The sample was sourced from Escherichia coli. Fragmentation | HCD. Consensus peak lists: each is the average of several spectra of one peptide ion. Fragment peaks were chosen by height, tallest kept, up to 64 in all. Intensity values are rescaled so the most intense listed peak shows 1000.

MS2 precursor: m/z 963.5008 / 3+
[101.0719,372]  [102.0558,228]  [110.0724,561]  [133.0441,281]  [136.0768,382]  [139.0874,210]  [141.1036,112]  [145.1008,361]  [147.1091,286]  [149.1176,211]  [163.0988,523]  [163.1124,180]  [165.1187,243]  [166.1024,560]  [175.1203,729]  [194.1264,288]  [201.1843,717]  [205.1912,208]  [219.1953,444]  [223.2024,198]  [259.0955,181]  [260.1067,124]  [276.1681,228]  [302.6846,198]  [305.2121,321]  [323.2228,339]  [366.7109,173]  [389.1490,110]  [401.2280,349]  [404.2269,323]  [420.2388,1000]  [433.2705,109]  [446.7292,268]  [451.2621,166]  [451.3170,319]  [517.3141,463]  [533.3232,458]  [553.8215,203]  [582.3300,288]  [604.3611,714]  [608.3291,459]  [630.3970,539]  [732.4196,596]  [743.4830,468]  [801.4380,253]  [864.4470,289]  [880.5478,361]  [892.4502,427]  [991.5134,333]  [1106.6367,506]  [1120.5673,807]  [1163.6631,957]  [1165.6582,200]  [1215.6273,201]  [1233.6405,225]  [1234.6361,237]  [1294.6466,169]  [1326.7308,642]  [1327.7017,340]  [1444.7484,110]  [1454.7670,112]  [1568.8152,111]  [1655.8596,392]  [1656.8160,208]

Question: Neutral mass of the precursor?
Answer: By the relation M = (m/z − 1.00728) × 3, M is 2887.481 Da.

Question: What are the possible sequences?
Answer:
1) (itraq8)-DLAQC(cam)VEISNQYGPEHLIIQTR	99%

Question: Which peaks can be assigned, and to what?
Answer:
- imm. Q, 101.0719
- imm. E, 102.0558
- imm. H, 110.0724
- imm. C(cam), 133.0441
- imm. Y, 136.0768
- y1, 175.1203
- int(C(cam)V), 260.1067
- y2, 276.1681
- tag ion, 305.2121
- int(C(cam)VE), 389.1490
- y3, 404.2269
- b1, 420.2388
- y4, 517.3141
- b2, 533.3232
- y9 2+, 553.8215
- y10 2+, 582.3300
- b3, 604.3611
- y5, 630.3970
- b4, 732.4196
- y6, 743.4830
- a5, 864.4470
- y7, 880.5478
- b5, 892.4502
- b6, 991.5134
- y9, 1106.6367
- b7, 1120.5673
- y10, 1163.6631
- b8-H2O, 1215.6273
- b8, 1233.6405
- b19-NH3 2+, 1234.6361
- y11, 1326.7308
- precursor 2+, 1444.7484
- y12, 1454.7670
- y13, 1568.8152
- y14, 1655.8596

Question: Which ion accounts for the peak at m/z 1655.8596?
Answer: Assignment for m/z 1655.8596: y14, i.e. the last 14 residues (SNQYGPEHLIIQTR), charge 1+.